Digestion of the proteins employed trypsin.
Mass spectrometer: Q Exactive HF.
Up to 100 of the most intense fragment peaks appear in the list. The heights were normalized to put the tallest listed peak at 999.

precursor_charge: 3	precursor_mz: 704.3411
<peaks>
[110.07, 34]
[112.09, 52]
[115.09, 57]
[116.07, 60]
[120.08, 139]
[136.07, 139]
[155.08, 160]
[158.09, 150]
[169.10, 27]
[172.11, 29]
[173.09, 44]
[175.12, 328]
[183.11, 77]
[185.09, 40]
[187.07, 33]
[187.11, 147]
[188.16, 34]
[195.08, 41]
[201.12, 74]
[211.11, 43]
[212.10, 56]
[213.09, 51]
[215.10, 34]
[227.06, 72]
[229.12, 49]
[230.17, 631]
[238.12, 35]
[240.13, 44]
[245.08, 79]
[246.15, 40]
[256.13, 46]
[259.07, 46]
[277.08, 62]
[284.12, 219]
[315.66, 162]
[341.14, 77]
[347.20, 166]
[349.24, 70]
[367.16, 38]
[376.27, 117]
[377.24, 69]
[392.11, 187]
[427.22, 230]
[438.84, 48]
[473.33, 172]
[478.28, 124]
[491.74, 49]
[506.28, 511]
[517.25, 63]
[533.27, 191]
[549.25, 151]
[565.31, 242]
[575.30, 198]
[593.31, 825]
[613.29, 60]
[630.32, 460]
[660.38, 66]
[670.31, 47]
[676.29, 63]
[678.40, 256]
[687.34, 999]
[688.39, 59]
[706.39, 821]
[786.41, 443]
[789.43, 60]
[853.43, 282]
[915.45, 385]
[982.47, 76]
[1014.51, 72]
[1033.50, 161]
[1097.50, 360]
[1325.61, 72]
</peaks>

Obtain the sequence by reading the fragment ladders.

The precursor sits at m/z 704.3411 with charge 3+, so the neutral mass is 2110.001 Da.

We read the y series from the C-terminus, starting from water plus a proton (19.018):
y1 175.12: +156.10 = R
y2 246.15: +71.03 = A
y3 347.20: +101.05 = T
y(n) 533.27: +186.07 = perhaps W, or A + D, or E + G (order unknown)
y(n) 630.32: +97.05 = P
y(n) 687.34: +57.02 = G
y(n) 786.41: +99.07 = V
y(n) 915.45: +129.04 = E
y(n) 1014.51: +99.06 = V
Difference between MH+ and the last y ion: 1096.50 = a stretch that the mass alone does not identify

b series (read from the N-terminus; start 1.007, a proton):
b1 377.24: +376.23 = F with the terminal +229.16
b2 506.28: +129.04 = E
b3 593.31: +87.03 = S
b4 706.39: +113.08 = L/I
b5 853.43: +147.04 = M(+15.99)
b6 982.47: +129.04 = E
b7 1097.50: +115.03 = D
b9 1325.61: +228.11 = perhaps D + L/I, or E + V, or M + P (order unknown)

Result: (tmt)-FESLM(ox)EDVEVGP(186.07 Da)TAR, incomplete where a mass is shown. Leu and Ile weigh the same, so both are written L.

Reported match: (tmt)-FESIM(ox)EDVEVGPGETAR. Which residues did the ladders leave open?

- GE: calculated 186.064, observed 186.07
Peptide mass: 2110.009 Da (calculated).

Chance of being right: 99%
Labelled peaks:
- 175.12: y_1
- 246.15: y_2
- 347.20: y_3
- 533.27: y_5
- 630.32: y_6
- 315.66: y_6++
- 687.34: y_7
- 786.41: y_8
- 915.45: y_9
- 1014.51: y_10
- 377.24: b_1
- 506.28: b_2
- 593.31: b_3
- 706.39: b_4
- 853.43: b_5
- 982.47: b_6
- 1097.50: b_7
- 1325.61: b_9
- 158.09: y_1-NH3
- 613.29: y_6-NH3
- 670.31: y_7-NH3
- 575.30: b_3-H2O
- 688.39: b_4-H2O
- 789.43: b_5-CH4SO
- 1033.50: b_7-CH4SO
- 349.24: a_1
- 478.28: a_2
- 565.31: a_3
- 678.40: a_4
- 155.08: internal-GP
- 173.09: internal-TA
- 183.11: internal-SI-H2O
- 187.07: internal-GE
- 187.11: internal-DV-CO
- 201.12: internal-SI
- 211.11: internal-VE-H2O
- 212.10: internal-GPG
- 215.10: internal-DV
- 227.06: internal-ED-H2O
- 229.12: internal-VE
- 245.08: internal-ED
- 259.07: internal-M(ox)E-H2O
- 277.08: internal-M(ox)E
- 284.12: internal-PGE
- 341.14: internal-GPGE
- 392.11: internal-M(ox)ED
- 112.09: imm(R-NH3)
- 120.08: imm(F)
- 230.17: tag ion